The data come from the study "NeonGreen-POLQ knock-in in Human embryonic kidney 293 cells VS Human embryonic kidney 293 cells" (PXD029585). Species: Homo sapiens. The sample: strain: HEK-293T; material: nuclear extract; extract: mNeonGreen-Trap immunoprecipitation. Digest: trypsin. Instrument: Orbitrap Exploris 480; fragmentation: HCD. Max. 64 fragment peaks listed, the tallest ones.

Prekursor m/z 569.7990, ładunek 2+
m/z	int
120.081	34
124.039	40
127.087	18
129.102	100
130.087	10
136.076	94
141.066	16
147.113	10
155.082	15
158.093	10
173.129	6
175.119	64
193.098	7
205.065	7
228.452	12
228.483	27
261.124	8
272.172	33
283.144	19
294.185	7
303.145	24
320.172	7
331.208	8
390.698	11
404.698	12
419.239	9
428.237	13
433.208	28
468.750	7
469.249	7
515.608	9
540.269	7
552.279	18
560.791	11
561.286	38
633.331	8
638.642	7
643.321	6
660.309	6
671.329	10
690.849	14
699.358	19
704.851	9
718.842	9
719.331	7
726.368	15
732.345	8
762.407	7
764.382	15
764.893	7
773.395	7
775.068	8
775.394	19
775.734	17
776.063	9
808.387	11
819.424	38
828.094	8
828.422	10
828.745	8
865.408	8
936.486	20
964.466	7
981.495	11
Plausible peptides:
  YRGFFHGVR, probability 99%
Modified residues: none
Calculated mass: 1137.5832 Da
Protein: Tricarboxylate transport protein, mitochondrial (SLC25A1, P53007)
Taxon: Homo sapiens
Order taken from the database: Y1-R2
Assignments: {"175.119": "y1+", "331.208": "y3+", "762.407": "y6+", "819.424": "y7+", "320.172": "b2+", "671.329": "b5+", "808.387": "b6+", "404.698": "b6++", "865.408": "b7+", "433.208": "b7++", "158.093": "y1-NH3+", "303.145": "b2-NH3+", "560.791": "p-H2O++", "561.286": "p-NH3++", "120.081": "imm. F", "136.076": "imm. Y"}